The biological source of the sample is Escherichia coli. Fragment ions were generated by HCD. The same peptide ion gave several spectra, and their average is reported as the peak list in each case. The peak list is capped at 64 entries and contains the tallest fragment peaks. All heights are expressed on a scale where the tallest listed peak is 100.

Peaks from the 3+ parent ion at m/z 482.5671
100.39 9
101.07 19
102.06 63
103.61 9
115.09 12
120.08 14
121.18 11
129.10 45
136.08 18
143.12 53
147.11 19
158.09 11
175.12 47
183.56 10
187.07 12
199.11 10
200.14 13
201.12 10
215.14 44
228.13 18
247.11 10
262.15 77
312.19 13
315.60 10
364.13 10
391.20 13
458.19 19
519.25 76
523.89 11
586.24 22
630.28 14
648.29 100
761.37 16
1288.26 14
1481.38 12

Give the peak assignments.
101.07 = imm. Q; 102.06 = imm. E; 158.09 = y1-NH3+; 175.12 = y1+; 187.07 = int EG; 200.14 = a2+; 228.13 = b2+; 262.15 = y2+; 391.20 = y3+; 458.19 = b4+; 519.25 = y5+; 586.24 = b5+; 630.28 = y6-H2O+; 648.29 = y6+; 761.37 = y7+

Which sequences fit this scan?
INDN[+0.9840]QVIEGAESR
Estimated probability: 0.95

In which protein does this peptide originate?
2,3,4,5-tetrahydropyridine-2,6-dicarboxylate N-succinyltransferase (dapD, P0A9D8), residues 69 to 81.

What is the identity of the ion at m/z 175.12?
m/z 175.12 = y1+; the last residue (R), charge 1+.

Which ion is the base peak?
The signal at m/z 648.29 is annotated y6+: the last 6 residues (EGAESR), charge 1+.